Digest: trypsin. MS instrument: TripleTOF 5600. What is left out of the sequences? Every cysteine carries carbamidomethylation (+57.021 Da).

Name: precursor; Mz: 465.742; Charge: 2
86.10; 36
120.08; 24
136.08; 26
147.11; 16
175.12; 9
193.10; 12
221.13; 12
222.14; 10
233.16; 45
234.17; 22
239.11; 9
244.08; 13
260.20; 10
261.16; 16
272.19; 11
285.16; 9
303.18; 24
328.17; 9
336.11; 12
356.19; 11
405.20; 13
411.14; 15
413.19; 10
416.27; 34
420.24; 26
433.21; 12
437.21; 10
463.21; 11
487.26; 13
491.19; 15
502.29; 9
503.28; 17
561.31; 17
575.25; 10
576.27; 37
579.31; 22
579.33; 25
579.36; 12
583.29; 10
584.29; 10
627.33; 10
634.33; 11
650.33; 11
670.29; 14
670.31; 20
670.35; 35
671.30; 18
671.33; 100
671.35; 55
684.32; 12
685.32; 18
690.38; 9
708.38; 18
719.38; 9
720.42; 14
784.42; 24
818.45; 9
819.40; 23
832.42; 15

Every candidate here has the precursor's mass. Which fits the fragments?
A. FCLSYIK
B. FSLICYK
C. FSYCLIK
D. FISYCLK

Best fit: D
b and y ions that find a matching peak: 3 for A, 2 for B, 3 for C and 6 for D.

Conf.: fairly high, 90%
Peak assignments:
147.11,y1 +K
260.20,y2 +L
583.29,y4 +YC
670.31,y5 +S
261.16,b2 +FI
671.30,b5 +SYC
233.16,a2
86.10,L/I immonium
120.08,F immonium
136.08,Y immonium